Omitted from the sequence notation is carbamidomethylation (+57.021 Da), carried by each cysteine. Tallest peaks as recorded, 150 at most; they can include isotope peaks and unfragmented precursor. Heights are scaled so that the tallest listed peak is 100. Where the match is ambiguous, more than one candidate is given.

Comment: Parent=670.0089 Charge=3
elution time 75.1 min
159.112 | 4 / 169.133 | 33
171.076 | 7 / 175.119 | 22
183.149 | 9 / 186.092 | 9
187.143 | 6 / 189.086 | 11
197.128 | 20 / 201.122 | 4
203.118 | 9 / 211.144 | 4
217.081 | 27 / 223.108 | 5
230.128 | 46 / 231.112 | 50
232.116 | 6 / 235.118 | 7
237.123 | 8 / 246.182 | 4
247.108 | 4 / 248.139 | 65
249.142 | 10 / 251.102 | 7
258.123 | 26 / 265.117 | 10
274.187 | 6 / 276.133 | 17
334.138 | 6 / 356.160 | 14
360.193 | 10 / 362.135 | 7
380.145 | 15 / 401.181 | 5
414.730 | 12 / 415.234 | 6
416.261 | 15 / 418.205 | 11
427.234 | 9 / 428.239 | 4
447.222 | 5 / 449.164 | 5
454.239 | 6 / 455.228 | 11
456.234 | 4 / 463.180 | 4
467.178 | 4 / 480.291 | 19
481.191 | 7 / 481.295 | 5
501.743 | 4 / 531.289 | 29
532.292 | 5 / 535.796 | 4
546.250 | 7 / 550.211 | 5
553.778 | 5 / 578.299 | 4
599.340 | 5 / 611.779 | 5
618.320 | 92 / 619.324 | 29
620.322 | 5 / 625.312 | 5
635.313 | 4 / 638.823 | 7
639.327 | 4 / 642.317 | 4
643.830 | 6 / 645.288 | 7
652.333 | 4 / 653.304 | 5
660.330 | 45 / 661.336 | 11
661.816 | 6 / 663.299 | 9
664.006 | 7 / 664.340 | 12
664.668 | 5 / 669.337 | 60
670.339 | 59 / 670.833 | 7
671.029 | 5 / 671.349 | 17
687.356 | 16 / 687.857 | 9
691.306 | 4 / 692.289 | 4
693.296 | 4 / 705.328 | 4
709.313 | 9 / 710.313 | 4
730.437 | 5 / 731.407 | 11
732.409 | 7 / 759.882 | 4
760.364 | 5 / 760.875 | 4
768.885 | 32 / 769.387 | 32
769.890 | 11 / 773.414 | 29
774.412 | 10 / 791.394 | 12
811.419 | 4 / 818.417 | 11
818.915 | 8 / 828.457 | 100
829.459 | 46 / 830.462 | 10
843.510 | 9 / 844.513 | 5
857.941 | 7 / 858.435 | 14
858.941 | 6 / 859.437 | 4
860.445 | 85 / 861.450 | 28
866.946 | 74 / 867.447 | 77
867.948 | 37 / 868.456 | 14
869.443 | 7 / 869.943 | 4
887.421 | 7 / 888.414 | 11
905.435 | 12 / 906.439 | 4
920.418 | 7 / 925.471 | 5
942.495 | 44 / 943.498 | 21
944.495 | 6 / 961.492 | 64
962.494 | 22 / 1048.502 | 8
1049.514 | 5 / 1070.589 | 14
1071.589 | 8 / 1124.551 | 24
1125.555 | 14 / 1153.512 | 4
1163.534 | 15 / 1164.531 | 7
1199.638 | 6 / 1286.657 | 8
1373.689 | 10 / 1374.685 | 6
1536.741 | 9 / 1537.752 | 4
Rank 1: QFPVYSSEKNPISINER (almost certain, 99%)
Monoisotopic mass: 2007.0062 Da
Intensity explained: 58%
Bonds covered: 14 of 16
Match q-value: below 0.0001
Protein's organism: Bacillus atrophaeus
Explained peaks: 169.133 [int(PV-CO)], 175.119 [y1], 183.149 [int(PI-CO)], 189.086 [int(SE-CO)], 197.128 [int(PV)], 201.122 [int(IS)], 211.144 [int(PI)], 217.081 [int(SE)], 223.108 [int(YS-CO)], 248.139 [a2], 249.142 [a2 M+1], 251.102 [int(YS)], 258.123 [b2-H2O], 276.133 [b2], 356.160 [b3-NH3], 360.193 [int(PVY)], 401.181 [y3-NH3], 414.730 [y7(2+)], 415.234 [y7(2+) M+1], 418.205 [y3], 447.222 [int(PVYS)], 454.239 [b4-H2O], 455.228 [b4-NH3], 456.234 [b4-NH3 M+1], 467.178 [int(YSSE)], 531.289 [y4], 532.292 [y4 M+1], 535.796 [y9(2+)], 578.299 [y15(3+)], 618.320 [y5], 619.324 [y5 M+1], 620.322 [y5 M+2], 635.313 [b5], 643.830 [y11(2+)], 663.299 [int(PVYSSE)], 664.006 [parent-H2O(3+)], 664.340 [parent-NH3(3+)], 687.356 [y12(2+)], 687.857 [y12(2+) M+1], 705.328 [b6-NH3], 731.407 [y6], 732.409 [y6 M+1], 759.882 [y13-H2O(2+)], 760.364 [y13-NH3(2+)], 768.885 [y13(2+)], 769.387 [y13(2+) M+1], 769.890 [y13(2+) M+2], 811.419 [y7-NH3], 818.417 [y14(2+)], 818.915 [y14(2+) M+1], 828.457 [y7], 829.459 [y7 M+1], 830.462 [y7 M+2], 857.941 [y15-H2O(2+)], 858.435 [y15-NH3(2+)], 858.941 [y15-NH3(2+) M+1], 859.437 [y15-NH3(2+) M+2], 866.946 [y15(2+)], 867.447 [y15(2+) M+1], 867.948 [y15(2+) M+2], 868.456 [y15(2+) M+3], 920.418 [b8-H2O], 925.471 [y8-NH3], 942.495 [y8], 943.498 [y8 M+1], 944.495 [y8 M+2], 1048.502 [b9-H2O], 1049.514 [b9-H2O M+1], 1070.589 [y9], 1071.589 [y9 M+1], 1163.534 [b10-NH3], 1164.531 [b10-NH3 M+1], 1199.638 [y10], 1286.657 [y11], 1373.689 [y12], 1374.685 [y12 M+1], 1536.741 [y13], 1537.752 [y13 M+1]

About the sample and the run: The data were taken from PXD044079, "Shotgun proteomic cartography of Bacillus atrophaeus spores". Biological source: Bacillus atrophaeus ATCC 9372. Sample details: strain: ATCC 9372; material: spores; extract: SDS-PAGE single band, trypsin digest. Enzyme used for proteolysis: trypsin. Acquisition instrument: Q Exactive HF.